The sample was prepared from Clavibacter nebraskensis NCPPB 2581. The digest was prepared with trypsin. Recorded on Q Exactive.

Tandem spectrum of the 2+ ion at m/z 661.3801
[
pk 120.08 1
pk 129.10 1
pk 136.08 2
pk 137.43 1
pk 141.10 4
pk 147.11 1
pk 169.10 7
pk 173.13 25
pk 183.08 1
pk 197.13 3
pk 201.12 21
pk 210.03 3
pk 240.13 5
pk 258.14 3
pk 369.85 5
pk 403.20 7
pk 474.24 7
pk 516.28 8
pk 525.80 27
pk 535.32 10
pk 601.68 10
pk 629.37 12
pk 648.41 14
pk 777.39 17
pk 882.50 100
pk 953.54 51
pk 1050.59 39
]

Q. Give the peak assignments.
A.
120.08 imm. F
129.10 y1-H2O
136.08 imm. Y
141.10 int. AP-CO
147.11 y1
169.10 int. AP
173.13 a2
201.12 b2
240.13 int. APA
258.14 y2-NH3
403.20 int. PAAY
516.28 int. PAAYL
525.80 y9 2+
535.32 y4
629.37 int. PAAYLL
648.41 y5
882.50 y7
953.54 y8
1050.59 y9

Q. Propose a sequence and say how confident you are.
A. SLAPAAYLLFQK [near certain]

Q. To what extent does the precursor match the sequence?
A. Theory gives m/z 661.3794; the error is then +1.1 ppm.